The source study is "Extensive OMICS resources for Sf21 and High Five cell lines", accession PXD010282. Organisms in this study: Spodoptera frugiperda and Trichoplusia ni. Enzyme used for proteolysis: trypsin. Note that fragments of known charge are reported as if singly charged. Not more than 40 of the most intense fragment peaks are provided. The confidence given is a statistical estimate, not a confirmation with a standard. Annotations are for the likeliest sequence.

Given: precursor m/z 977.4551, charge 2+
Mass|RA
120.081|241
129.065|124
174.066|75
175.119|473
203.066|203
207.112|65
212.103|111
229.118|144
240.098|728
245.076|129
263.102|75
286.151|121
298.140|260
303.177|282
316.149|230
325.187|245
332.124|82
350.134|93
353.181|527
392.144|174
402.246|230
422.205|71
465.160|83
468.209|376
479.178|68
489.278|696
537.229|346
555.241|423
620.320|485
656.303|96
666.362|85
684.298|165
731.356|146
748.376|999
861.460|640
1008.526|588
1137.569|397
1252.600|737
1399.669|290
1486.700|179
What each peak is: 175.119 = y1 +R, 303.177 = y2 +Q, 402.246 = y3 +V, 489.278 = y4 +S, 620.320 = y5 +M, 748.376 = y6 +Q, 861.460 = y7 +I, 1008.526 = y8 +F, 1137.569 = y9 +E, 1252.600 = y10 +D, 1399.669 = y11 +F, 1486.700 = y12 +S, 240.098 = b2 +(pyro)-QQ, 353.181 = b3 +L, 468.209 = b4 +D, 555.241 = b5 +S, 286.151 = y2-NH3, 731.356 = y6-NH3, 537.229 = b5-H2O, 684.298 = b6-H2O, 212.103 = a2, 325.187 = a3, 203.066 = DS internal, 229.118 = LD internal, 245.076 = DE internal, 263.102 = FD internal, 298.140 = LDS-H2O internal, 316.149 = LDS internal, 332.124 = DSF-H2O internal, 350.134 = DSF internal, 392.144 = FDE internal, 465.160 = DSFD internal, 479.178 = SFDE internal, 120.081 = imm F
Candidates:
1. (pyro)-QQLDSFDEFIQMSVQR	confident
PTMs: cyclisation to pyroglutamate on the N-terminus
Formula: C85H128N22O29S
Mass error: +0.9 ppm
Matched intensity: 96%
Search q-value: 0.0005
Observed mass: 1952.896 Da
Residues whose order the peaks leave open: Q1-Q2